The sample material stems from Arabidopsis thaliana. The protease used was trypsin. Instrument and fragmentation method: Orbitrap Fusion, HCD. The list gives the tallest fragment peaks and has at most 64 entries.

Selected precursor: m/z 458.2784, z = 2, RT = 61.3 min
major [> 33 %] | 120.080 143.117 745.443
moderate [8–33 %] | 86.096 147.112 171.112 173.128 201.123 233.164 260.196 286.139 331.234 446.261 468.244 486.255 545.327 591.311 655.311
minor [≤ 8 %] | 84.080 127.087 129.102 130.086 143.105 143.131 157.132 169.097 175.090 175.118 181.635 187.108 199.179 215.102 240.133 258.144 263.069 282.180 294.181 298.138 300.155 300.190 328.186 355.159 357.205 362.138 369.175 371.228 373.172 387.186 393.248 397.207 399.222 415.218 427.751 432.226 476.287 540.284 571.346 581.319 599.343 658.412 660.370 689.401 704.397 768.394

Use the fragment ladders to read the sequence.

The precursor sits at m/z 458.2784 with charge 2+, so the neutral mass is 914.542 Da.

Take water plus a proton (19.018) as the start and read the y series from the C-terminus:
y1 147.112: +128.094 = K
y2 260.196: +113.084 = L/I
y3 331.234: +71.038 = A
y4 446.261: +115.027 = D
y5 545.327: +99.066 = V
y6 658.412: +113.085 = L/I
y7 745.443: +87.031 = S
The whole peptide (MH+) lies 170.11 above the last y ion, matching a gap, perhaps A + V, or G + L/I

From the N-terminus, the b series, with one proton (1.007) as its origin:
b2 171.112: +170.105 = a gap, perhaps A + V, or G + L/I
b3 258.144: +87.032 = S
b4 371.228: +113.084 = L/I

Putting the steps together: <170.105>SLVDALK. This is not a full sequence. Each L may be isoleucine.

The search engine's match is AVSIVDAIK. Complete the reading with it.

170.105 Da is AV, whose residues add up to 170.106.
Total: 914.544 Da calculated, 914.542 Da from the precursor.

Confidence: 0.99
Fragment ions:
m/z 84.08: immonium K-17
m/z 86.10: immonium L/I
m/z 129.10: y1-18
m/z 130.09: y1-17
m/z 143.12: a2
m/z 147.11: y1
m/z 169.10: int VS-18
m/z 171.11: b2
m/z 173.13: int SI-28
m/z 187.11: int VS
m/z 201.12: int SI
m/z 215.10: int VD
m/z 240.13: b3-18
m/z 258.14: b3
m/z 260.20: y2
m/z 282.18: int VSI-18
m/z 286.14: int VDA
m/z 300.16: int DAI
m/z 300.19: int VSI
m/z 328.19: int IVD
m/z 331.23: y3
m/z 371.23: b4
m/z 399.22: int IVDA
m/z 415.22: int SIVD
m/z 446.26: y4
m/z 545.33: y5
m/z 658.41: y6
m/z 745.44: y7